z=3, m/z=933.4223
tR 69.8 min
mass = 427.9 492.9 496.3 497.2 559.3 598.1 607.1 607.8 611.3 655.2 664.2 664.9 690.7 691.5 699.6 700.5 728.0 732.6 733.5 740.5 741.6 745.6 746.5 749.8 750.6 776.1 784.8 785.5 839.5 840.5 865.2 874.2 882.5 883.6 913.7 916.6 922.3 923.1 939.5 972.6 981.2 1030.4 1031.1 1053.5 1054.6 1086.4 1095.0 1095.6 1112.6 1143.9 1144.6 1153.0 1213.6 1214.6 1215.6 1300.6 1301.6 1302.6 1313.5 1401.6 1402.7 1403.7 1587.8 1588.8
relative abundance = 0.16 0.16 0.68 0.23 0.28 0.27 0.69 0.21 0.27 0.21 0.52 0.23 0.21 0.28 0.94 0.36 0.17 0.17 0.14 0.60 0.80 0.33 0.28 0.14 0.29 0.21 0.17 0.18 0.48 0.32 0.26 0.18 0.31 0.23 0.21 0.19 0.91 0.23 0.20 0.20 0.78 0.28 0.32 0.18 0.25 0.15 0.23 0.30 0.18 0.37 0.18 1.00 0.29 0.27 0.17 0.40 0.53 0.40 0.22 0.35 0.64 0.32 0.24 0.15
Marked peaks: 496.3 [y4], 611.3 [y5], 740.5 [y6], 839.5 [y7], 1053.5 [y9], 1213.6 [y10], 1300.6 [y11], 1401.6 [y12], 559.3 [b3], 745.6 [b4], 882.5 [b5], 607.1 [b8^2+], 664.2 [b9^2+], 699.6 [b10^2+], 749.8 [b11^2+], 1030.4 [b16^2+], 1095.0 [b17^2+], 728.0 [y13-H2O^2+], 497.2 [y4 iso1], 840.5 [y7 iso1], 1214.6 [y10 iso1]
Match: (+229.16)-ETVWHTNDNATSC(+57.02)DVVEDTGYR
Assignment confidence: high
Alternatives: -
Matched intensity: 38% | Cleavages seen: 13 of 21 | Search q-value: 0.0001 | From protein: Cytosolic carboxypeptidase 1 (AGTPBP1, Q9UPW5) | Measured neutral mass: 2797.245 Da | Order not shown by the fragments: E1-V3, T6-D8, D14-V15, T19-R22

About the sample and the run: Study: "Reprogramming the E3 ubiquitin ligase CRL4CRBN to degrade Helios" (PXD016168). Species of origin: Homo sapiens. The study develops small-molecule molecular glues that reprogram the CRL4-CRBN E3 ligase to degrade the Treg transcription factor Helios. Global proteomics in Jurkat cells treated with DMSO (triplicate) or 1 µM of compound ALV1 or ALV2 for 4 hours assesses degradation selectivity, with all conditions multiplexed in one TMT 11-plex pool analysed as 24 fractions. Sample conditions: run type: fraction series; strain: Jurkat; material: cells; health: T-cell acute lymphoblastic leukemia cell line; time: 4 hours; tmt channels: vehicle (DMSO) x3, ALV1 1 µM, ALV2 1 µM; fraction: 14. Peptides were produced with trypsin as the protease. Fragmentation: CID; instrument: Orbitrap Fusion Lumos. Fragments were measured at unit resolution, so match them within 0.5 m/z.